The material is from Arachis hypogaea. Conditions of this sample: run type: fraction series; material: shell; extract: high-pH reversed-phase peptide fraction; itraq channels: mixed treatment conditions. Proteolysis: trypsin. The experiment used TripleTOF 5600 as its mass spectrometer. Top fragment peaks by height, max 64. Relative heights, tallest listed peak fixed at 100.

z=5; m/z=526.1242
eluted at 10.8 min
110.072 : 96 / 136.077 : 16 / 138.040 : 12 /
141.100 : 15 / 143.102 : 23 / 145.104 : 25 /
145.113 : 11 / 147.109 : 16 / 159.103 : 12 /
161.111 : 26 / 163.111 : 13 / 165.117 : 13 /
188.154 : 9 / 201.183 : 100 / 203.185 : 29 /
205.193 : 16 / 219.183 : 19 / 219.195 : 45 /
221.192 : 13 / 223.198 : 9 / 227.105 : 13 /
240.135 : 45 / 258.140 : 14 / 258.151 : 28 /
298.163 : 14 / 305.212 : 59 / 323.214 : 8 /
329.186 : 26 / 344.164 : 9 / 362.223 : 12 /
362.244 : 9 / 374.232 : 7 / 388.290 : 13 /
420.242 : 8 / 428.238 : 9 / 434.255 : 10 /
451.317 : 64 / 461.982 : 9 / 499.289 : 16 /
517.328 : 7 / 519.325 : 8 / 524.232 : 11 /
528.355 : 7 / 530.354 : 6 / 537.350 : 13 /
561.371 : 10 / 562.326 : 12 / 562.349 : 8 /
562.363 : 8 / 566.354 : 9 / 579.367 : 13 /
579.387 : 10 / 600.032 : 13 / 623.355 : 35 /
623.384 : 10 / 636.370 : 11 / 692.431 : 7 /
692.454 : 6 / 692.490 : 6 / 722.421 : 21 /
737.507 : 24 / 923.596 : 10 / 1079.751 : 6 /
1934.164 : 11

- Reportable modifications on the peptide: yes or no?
  Yes (an iTRAQ 8-plex tag on the N-terminus, an iTRAQ 8-plex tag on K1, an iTRAQ 8-plex tag on K4 and an iTRAQ 8-plex tag on K12).

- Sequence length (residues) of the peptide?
  It contains 12 residues.

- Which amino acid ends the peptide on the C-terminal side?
  K, that is, lysine.

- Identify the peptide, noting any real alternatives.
  [+304.2054]-K[+304.2054]LTK[+304.2054]PEMGHLQK[+304.2054] (confidence 99%)

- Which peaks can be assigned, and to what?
  451.32 is y1, 579.37 is y2, 692.45 is y3, 737.51 is b1, 461.98 is b4 3+, 537.35 is b6 3+, 600.03 is b8 3+, 562.35 is y2-NH3, 110.07 is Imm-H, 305.21 is tag ion